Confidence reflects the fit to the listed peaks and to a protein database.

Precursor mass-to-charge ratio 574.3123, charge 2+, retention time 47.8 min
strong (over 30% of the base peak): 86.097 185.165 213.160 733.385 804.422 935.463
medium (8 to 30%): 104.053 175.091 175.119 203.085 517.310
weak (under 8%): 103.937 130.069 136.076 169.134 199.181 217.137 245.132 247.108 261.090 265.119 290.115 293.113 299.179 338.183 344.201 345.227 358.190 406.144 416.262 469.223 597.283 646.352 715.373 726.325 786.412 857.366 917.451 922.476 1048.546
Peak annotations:
mz,ion
175.119,y1 +R
345.227,y3 +GI
416.262,y4 +A
517.310,y5 +T
646.352,y6 +E
733.385,y7 +S
804.422,y8 +A
935.463,y9 +M
1048.546,y10 +I
213.160,b2 +VI
344.201,b3 +M
715.373,y7-H2O
358.190,y7-H2O++
786.412,y8-H2O
917.451,y9-H2O
185.165,a2
175.091,internal MA-CO
203.085,internal MA
217.137,internal IM-CO
245.132,internal IM
290.115,internal MAS
86.097,imm L/I
104.053,imm M
Proposed peptides:
  VIMASETAGIR (99%)
Modifications: none
Share of listed intensity explained: 88%
Protein match: Putative lipoprotein (PBR_1238, D8DYY9)
Position in protein: 209-219
Measured neutral mass: 1146.610 Da
Residues whose order the peaks leave open: G9-I10
Further peaks fit a co-eluting peptide: EYMEQMYR, charge 2, m/z 575.24; its peaks: b2 293.113, y2 338.183, y3 469.223, y4 597.283, y5 726.325, y6 857.366

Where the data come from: Source organism: Segatella baroniae B14. Digestion of the proteins employed trypsin. Data were collected with HCD fragmentation on Q Exactive HF.